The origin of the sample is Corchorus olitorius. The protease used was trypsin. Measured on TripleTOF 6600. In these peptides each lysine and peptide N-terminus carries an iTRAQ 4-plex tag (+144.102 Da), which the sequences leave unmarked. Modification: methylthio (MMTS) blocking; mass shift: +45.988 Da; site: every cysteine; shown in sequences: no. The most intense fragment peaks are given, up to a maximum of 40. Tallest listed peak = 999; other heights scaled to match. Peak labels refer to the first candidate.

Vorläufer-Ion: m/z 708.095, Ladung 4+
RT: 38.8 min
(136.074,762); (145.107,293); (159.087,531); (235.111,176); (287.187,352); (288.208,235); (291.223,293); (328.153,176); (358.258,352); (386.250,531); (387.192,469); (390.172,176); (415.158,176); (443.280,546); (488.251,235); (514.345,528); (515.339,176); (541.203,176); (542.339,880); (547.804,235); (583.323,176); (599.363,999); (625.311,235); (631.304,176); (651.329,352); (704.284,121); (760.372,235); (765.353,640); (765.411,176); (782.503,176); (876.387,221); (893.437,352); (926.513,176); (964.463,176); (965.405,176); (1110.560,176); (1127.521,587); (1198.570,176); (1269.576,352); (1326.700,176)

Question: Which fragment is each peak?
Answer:
m/z 488.25: y4
m/z 651.33: y5 +Y
m/z 765.35: y6 +N
m/z 893.44: y7 +Q
m/z 964.46: y8 +A
m/z 1127.52: y9 +Y
m/z 1198.57: y10 +A
m/z 1269.58: y11 +A
m/z 287.19: b2 +AA
m/z 386.25: b3 +V
m/z 443.28: b4 +G
m/z 542.34: b5 +V
m/z 599.36: b6 +G
m/z 876.39: y7-NH3
m/z 926.51: b9-H2O
m/z 358.26: a3
m/z 514.35: a5
m/z 235.11: int. AY
m/z 387.19: int. DTVA
m/z 136.07: immonium Y
m/z 145.11: intact tag

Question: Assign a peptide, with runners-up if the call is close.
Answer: AAVGVGPM[Oxidation]TWDDTVAAYAQNYANQR (0.98)

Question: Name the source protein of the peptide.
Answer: Pathogenesis-related protein 1 (COLO4_17813, A0A1R3JBH6), residues 40 to 64.